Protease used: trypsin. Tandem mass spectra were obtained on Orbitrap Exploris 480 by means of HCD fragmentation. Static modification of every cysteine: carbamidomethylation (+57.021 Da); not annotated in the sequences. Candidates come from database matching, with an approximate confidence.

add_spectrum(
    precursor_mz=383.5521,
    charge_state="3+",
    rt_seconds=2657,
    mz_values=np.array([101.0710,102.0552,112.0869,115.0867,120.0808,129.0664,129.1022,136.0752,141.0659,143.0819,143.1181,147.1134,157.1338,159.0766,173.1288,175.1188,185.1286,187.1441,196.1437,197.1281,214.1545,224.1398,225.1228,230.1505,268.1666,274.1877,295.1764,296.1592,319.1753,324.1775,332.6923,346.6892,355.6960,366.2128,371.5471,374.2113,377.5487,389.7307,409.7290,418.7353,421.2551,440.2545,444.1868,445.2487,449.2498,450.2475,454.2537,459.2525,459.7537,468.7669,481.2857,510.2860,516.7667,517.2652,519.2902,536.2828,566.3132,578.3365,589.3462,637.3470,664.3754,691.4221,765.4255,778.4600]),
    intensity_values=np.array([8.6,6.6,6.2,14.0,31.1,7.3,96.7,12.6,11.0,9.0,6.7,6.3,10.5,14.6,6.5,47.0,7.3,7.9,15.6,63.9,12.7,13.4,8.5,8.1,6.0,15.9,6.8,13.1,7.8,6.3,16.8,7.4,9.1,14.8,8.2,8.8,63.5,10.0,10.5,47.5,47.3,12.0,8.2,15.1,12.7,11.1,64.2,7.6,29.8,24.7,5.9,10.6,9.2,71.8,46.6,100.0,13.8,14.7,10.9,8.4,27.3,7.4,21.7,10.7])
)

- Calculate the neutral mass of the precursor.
  The expression (m/z − 1.00728) × 3 evaluates to 1147.634 Da.

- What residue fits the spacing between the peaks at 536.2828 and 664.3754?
  Delta = 128.0926; match: lysine (K) (residue mass 128.0950).

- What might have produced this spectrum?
  1. QLAATKDFVR, 99%

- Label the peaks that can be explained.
  y(1): 175.1188
y(2): 274.1877
y(3): 421.2551
y(4): 536.2828
y(5): 664.3754
y(5) 2+: 332.6923
y(6): 765.4255
y(7) 2+: 418.7353
y(8) 2+: 454.2537
y(5)-NH3 2+: 324.1775
y(6)-H2O 2+: 374.2113
y(7)-H2O 2+: 409.7290
y(8)-H2O 2+: 445.2487
b(2)-H2O: 224.1398
b(2)-NH3: 225.1228
b(3)-H2O: 295.1764
b(3)-NH3: 296.1592
b(4)-H2O: 366.2128
b(7)-H2O 2+: 355.6960
a(1): 101.0710
a(2): 214.1545
p-H2O 3+: 377.5487
internal-AA-CO: 115.0867
internal-AA: 143.0819
internal-LA-CO: 157.1338
internal-LA: 185.1286
internal-TK: 230.1505
immonium R-NH3: 112.0869
immonium F: 120.0808
Looks chimeric with: ITGTSLKFQR [z=3] - y(3) 450.2475, y(4) 578.3365, y(5) 691.4221, y(6) 778.4600